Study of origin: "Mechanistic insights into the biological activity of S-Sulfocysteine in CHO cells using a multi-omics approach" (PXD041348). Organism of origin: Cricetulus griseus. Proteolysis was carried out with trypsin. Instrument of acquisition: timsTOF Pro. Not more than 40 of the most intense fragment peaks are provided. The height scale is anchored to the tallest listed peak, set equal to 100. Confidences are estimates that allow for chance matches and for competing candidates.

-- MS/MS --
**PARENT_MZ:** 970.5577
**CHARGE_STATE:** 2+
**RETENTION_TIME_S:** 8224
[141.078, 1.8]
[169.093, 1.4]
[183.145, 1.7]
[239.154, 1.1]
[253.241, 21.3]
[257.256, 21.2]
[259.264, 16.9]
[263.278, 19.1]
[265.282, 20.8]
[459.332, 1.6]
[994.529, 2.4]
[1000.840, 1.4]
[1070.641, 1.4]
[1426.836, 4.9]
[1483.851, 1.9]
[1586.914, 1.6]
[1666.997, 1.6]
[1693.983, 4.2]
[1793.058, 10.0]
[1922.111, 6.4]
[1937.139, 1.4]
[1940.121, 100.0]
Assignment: (+304.21)-FWIQDK(+304.21)GPIVE
Certainty: fairly high, 90%
Modified residues: a TMTpro tag on the N-terminus and a TMTpro tag on K6 | Molecular formula: C80[13C]14H144N16[15N]4O23 | Monoisotopic mass: 1939.1064 Da | Precursor mass error: -2.9 ppm | Explained intensity: 51% | Cleavages seen: 5 of 10 | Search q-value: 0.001 | Neutral mass: 1939.101 Da | Termini: one end was not made by the enzyme
Explained peaks: 994.53 [b5], 1426.84 [b6], 1483.85 [b7], 1693.98 [b9], 1793.06 [b10], 1940.12 [prec]